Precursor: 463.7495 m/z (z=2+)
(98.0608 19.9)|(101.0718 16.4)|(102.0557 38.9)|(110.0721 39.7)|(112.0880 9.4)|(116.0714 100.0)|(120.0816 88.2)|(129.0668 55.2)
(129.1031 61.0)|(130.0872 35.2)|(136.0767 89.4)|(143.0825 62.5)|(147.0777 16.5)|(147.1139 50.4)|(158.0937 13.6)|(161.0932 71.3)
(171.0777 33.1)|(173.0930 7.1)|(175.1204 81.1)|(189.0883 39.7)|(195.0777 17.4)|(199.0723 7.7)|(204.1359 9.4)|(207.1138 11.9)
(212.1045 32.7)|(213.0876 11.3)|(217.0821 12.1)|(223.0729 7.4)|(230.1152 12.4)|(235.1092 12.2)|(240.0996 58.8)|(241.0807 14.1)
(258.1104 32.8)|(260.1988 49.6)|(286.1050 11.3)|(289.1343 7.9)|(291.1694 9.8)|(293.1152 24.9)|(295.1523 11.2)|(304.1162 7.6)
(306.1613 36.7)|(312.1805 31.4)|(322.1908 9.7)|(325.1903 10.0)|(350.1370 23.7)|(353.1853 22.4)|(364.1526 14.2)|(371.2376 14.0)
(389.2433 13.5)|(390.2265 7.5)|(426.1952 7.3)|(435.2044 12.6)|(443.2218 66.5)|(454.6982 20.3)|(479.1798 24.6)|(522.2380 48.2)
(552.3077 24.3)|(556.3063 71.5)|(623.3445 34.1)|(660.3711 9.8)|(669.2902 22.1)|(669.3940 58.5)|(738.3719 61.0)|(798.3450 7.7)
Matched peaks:
y1 +R	175.12
y2 +H	312.18
y3 +M	443.22
y4 +L	556.31
y5 +L	669.39
b2 +EQ	258.11
y1-NH3	158.09
y2-NH3	295.15
y3-NH3	426.20
b2-H2O	240.10
b2-NH3	241.08
b3-H2O	353.19
a1	102.06
a2	230.12
Q immonium	101.07
H immonium	110.07
R-NH3 immonium	112.09
Candidates, best first:
1) EQLLMHR (high, 99%)
Modifications: none
Chemical formula: C39H67N13O11S
Mass error: +4.4 ppm
Matched intensity: 30%
Bonds covered: 5 of 6
Source protein: Peptidase M20 dimerisation domain-containing protein (A0A8R2APB7)
Protein positions: 354-360
Stretches of unproven order: E1-Q2

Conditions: Species: Bombyx mori. Recorded for this sample: material: whole animal; time: egg, freshly laid (white); stage: egg. The digesting enzyme was trypsin. Spectra from Orbitrap Exploris 480, fragmentation method HCD.